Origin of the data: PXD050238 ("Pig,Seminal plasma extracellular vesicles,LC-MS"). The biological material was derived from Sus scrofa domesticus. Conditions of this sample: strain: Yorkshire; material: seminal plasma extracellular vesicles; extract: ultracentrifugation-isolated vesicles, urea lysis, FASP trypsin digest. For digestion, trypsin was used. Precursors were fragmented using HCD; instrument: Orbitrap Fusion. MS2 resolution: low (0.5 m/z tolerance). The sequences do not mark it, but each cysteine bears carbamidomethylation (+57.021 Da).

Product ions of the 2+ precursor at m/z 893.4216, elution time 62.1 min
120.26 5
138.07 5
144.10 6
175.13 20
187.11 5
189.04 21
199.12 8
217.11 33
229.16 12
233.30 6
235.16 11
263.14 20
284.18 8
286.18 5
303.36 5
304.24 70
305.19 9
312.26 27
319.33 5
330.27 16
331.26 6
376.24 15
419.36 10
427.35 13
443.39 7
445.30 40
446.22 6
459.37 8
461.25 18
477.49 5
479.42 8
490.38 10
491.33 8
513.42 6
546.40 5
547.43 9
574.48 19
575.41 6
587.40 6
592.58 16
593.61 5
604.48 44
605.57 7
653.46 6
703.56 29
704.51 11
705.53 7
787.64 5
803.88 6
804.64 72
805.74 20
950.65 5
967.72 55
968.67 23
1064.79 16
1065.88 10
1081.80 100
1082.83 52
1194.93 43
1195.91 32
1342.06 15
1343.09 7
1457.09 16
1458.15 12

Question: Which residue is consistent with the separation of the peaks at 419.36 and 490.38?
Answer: They sit 71.02 apart, and that matches alanine (A) (residue mass 71.04).

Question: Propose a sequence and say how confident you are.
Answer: DTIDFLNYTVNADER - 0.99

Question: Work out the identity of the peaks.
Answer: 120.26 imm F, 175.13 y1, 199.12 b2-H2O, 217.11 b2, 304.24 y2, 312.26 b3-H2O, 330.27 b3, 419.36 y3, 427.35 b4-H2O, 445.30 b4, 446.22 b4 isotope, 490.38 y4, 574.48 b5-H2O, 575.41 b5-H2O isotope, 587.40 y5-NH3, 592.58 b5, 593.61 b5 isotope, 604.48 y5, 605.57 y5 isotope, 703.56 y6, 704.51 y6 isotope, 787.64 y7-NH3, 804.64 y7, 805.74 y7 isotope, 950.65 y8-NH3, 967.72 y8, 968.67 y8 isotope, 1064.79 y9-NH3, 1065.88 y9-NH3 isotope, 1081.80 y9, 1082.83 y9 isotope, 1194.93 y10, 1195.91 y10 isotope, 1342.06 y11, 1343.09 y11 isotope, 1457.09 y12, 1458.15 y12 isotope

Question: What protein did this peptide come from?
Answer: Epidermal growth factor receptor kinase substrate 8 (EPS8, A0A4X1V8B5), residues 405 to 419 (other genes whose proteins hold it: 1).

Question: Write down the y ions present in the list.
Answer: y1, y2, y3, y4, y5, y6, y7, y8, y9, y10, y11 and y12.

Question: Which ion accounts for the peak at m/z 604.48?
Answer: What appears at m/z 604.48 is y5, namely the last 5 residues (NADER), charge 1+.

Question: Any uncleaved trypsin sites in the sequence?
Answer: Zero missed sites.